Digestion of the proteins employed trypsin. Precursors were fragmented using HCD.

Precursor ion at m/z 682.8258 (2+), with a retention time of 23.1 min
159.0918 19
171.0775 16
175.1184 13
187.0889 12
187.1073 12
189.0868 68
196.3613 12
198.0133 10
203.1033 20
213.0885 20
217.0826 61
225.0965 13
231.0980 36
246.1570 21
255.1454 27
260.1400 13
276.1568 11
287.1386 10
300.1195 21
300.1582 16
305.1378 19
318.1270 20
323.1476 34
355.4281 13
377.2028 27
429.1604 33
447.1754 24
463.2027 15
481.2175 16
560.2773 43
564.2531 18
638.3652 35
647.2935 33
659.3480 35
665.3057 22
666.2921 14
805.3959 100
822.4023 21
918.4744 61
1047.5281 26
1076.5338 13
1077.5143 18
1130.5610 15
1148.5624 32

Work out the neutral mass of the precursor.
First m/z − 1.00728, then × 2: 1363.637 Da.

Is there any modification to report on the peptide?
The answer is no.

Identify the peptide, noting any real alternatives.
SETEIGEELTEK [0.99]

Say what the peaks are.
189.0868 -> a(2); 203.1033 -> int(ET-28); 213.0885 -> int(ET-18); 217.0826 -> b(2); 231.0980 -> int(ET); 276.1568 -> y(2); 300.1195 -> b(3)-18; 300.1582 -> int(EIG); 318.1270 -> b(3); 377.2028 -> y(3); 429.1604 -> b(4)-18; 447.1754 -> b(4); 805.3959 -> y(7); 918.4744 -> y(8); 1047.5281 -> y(9); 1130.5610 -> y(10)-18; 1148.5624 -> y(10)

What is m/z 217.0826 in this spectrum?
The peak at m/z 217.0826 is the ion b(2), which here means the first 2 residues (SE), charge 1+.

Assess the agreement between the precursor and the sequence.
Calculated m/z 682.8250 implies an error of +1.2 ppm.